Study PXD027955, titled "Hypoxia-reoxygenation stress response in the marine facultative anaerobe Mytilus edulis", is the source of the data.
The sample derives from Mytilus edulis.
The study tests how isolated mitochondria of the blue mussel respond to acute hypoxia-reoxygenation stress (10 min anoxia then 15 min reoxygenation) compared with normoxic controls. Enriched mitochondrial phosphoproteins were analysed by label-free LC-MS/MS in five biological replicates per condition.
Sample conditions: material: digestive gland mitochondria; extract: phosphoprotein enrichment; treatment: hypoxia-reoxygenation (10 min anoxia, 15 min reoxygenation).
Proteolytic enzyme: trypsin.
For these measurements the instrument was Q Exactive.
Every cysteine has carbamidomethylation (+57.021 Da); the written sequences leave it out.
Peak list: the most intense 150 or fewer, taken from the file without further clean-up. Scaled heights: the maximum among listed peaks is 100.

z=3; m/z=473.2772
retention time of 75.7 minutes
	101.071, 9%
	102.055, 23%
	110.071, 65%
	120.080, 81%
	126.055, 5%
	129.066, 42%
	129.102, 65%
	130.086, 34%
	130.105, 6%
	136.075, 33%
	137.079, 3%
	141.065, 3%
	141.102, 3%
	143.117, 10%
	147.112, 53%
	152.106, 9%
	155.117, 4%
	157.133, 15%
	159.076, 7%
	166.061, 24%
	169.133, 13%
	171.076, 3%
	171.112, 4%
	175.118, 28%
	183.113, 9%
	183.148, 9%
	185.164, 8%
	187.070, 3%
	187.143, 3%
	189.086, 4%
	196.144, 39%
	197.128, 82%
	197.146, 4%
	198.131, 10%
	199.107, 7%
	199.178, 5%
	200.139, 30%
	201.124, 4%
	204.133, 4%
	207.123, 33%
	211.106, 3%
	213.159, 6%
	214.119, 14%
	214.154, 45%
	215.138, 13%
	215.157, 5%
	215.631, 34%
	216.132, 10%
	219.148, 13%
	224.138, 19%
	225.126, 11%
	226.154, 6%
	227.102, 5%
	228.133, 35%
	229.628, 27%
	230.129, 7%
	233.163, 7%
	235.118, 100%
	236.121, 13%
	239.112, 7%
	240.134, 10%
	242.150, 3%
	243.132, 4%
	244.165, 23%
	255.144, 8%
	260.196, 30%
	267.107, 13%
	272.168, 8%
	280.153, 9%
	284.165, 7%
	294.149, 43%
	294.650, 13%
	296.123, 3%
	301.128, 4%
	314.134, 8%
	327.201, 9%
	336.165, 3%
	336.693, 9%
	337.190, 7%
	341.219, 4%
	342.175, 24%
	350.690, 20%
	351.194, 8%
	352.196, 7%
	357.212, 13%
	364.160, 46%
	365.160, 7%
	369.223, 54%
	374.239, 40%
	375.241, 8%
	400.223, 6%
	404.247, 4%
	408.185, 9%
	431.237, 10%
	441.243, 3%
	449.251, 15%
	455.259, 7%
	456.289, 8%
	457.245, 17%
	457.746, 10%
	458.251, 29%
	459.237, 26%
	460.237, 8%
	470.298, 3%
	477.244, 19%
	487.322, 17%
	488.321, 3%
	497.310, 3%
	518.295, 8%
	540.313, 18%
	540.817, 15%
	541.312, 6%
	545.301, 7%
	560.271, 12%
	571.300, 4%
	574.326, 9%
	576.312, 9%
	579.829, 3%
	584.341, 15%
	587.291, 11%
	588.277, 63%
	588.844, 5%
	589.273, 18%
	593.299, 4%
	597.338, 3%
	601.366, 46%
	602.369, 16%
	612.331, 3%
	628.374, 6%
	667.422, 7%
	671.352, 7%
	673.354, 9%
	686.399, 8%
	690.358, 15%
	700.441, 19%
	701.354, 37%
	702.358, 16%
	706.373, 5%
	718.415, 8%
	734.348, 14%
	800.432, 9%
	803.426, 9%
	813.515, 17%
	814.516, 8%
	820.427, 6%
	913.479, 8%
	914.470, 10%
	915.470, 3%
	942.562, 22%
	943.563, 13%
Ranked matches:
1) QIPHELVNINLK [99%]
Modified residues: none | Calculated mass: 1416.8089 Da | Intensity explained: 51% | Bond coverage: 10 of 11 | Taxon: Mytilus edulis | Residues whose order the peaks leave open: Q1-I2
Identified fragments: immonium H 110.071, y1-H2O 129.102, b5-NH3 588.277, y1 147.112, internal PHE 364.160, y5 601.366, a2 214.154, b5-H2O++ 294.149, y3 374.239, b6-NH3 701.354, y1-NH3 130.086, y2 260.196, b4-H2O 458.251, b4-H2O++ 229.628, b4-NH3 459.237, internal NIN 342.175, y4++ 244.165, immonium E 102.055, y8 942.562, b6-H2O++ 350.690, internal IPHE 477.244, y6 700.441, b2-H2O 224.138, y9++ 540.313, y7 813.515, y4 487.322, b8-H2O++ 457.245, y5 13C 602.369, b6-NH3 13C 702.358, internal PHELVN 690.358, y5-NH3 584.341, y9++ 13C 540.817, b5-H2O++ 13C 294.650, y3-NH3 357.212, y8 13C 943.563, b2-NH3 225.126, b5-H2O 587.291, b8-NH3 914.470, b8-H2O++ 13C 457.746, b7-NH3 800.432, internal PHELV 576.312, a1 101.071, internal LVN 327.201, y3 13C 375.241, b8-H2O 913.479, b6-H2O++ 13C 351.194, b4-NH3 13C 460.237, y7 13C 814.516, internal NINL 455.259, internal PHE 13C 365.160, b4-H2O++ 13C 230.129, b7-H2O++ 400.223, y1-H2O 13C 130.105, a2 13C 215.157, y10++ 588.844, b10-NH3++ 571.300, internal INL 341.219, b8-NH3 13C 915.470, y10-H2O++ 579.829, y4 13C 488.321, internal VNIN 441.243, y4-NH3 470.298, b2 242.150